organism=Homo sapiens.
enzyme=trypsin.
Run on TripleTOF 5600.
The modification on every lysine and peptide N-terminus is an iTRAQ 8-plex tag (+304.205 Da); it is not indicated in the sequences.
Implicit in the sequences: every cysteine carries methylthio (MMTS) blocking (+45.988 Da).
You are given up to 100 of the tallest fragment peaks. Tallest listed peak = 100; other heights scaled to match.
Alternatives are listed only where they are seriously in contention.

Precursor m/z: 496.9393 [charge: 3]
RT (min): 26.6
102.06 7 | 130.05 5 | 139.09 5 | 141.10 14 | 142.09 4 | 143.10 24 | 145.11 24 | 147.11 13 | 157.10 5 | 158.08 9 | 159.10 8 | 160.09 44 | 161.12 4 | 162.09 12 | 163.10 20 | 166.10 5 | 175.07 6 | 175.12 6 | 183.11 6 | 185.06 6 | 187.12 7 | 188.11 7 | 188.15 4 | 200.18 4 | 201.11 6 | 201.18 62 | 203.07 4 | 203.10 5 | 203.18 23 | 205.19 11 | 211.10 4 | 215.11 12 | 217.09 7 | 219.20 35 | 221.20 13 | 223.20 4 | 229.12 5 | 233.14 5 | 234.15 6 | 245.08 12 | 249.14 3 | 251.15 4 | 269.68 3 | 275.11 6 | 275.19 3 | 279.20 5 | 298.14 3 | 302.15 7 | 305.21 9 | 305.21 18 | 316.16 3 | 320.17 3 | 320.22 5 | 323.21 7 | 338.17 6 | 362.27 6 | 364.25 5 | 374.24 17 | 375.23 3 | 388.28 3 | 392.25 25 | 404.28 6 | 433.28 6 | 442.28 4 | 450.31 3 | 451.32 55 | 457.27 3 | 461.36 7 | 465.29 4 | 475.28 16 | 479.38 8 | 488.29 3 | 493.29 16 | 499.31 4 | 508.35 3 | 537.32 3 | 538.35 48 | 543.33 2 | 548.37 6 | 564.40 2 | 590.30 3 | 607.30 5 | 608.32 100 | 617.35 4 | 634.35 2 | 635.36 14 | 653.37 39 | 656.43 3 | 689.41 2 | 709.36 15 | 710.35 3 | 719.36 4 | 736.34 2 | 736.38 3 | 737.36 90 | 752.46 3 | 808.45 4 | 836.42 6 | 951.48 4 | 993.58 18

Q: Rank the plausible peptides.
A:
  STDEVDSK - 99%

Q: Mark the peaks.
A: 451.32 [y1 +K], 538.35 [y2 +S], 269.68 [y2(2+)], 653.37 [y3 +D], 392.25 [b1 +S], 493.29 [b2 +T], 608.32 [b3 +D], 737.36 [b4 +E], 836.42 [b5 +V], 635.36 [y3-H2O], 475.28 [b2-H2O], 590.30 [b3-H2O], 364.25 [a1], 465.29 [a2], 709.36 [a4], 305.21 [tag ion]

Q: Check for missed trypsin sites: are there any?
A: None.

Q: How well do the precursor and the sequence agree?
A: Since the calculated m/z is 496.9382, the error works out to +2.1 ppm.